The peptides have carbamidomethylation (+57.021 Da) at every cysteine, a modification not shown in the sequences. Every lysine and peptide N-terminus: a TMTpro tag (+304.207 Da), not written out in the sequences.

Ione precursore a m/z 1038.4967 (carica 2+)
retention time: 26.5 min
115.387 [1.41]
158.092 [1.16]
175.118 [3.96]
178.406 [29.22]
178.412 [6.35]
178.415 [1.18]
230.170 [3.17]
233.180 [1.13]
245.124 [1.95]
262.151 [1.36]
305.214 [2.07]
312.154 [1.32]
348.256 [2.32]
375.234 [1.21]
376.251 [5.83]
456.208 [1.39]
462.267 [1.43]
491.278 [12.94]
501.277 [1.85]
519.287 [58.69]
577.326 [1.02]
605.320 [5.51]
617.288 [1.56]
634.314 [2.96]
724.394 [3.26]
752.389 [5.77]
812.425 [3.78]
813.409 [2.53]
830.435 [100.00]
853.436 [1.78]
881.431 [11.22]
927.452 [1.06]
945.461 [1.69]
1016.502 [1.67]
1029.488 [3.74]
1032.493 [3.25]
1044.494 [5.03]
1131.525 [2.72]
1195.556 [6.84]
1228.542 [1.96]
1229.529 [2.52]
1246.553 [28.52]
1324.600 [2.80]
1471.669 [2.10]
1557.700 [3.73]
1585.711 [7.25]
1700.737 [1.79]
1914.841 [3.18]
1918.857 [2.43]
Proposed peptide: ADNFEYSDPVDGSISR
Est. probability: 99%
Runners-up: none
Mods: only the fixed ones | Precursor mass error: +1.0 ppm | Share of listed intensity explained: 87% | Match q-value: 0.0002 | Protein: Phosphoglucomutase-1 (PGM1, P36871) | Taxon: Homo sapiens
Ion assignments: y1-NH3 = 158.09 | y1 = 175.12 | y2-NH3 = 245.12 | y2 = 262.15 | intact tag = 305.21 | internal-DPV = 312.15 | a1 = 348.26 | y3 = 375.23 | b1 = 376.25 | internal-PVDGS = 456.21 | y4 = 462.27 | b2 = 491.28 | y5-H2O = 501.28 | y5 = 519.29 | a3 = 577.33 | b3 = 605.32 | y6-NH3 = 617.29 | y6 = 634.31 | a4 = 724.39 | b4 = 752.39 | y8-H2O = 812.43 | y8-NH3 = 813.41 | y8 = 830.44 | a5 = 853.44 | b5 = 881.43 | y9-H2O = 927.45 | y9 = 945.46 | a6 = 1016.50 | p-H2O^2 = 1029.49 | y10 = 1032.49 | b6 = 1044.49 | b7 = 1131.53 | y11 = 1195.56 | b8-H2O = 1228.54 | b8-NH3 = 1229.53 | b8 = 1246.55 | y12 = 1324.60 | y13 = 1471.67 | b11 = 1557.70 | y14 = 1585.71 | y15 = 1700.74

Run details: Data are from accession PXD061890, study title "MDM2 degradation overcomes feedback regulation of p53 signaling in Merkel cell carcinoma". The sample was prepared from Homo sapiens. Protein cleavage by trypsin. Tandem mass spectra were obtained on Orbitrap Fusion Lumos by means of HCD fragmentation.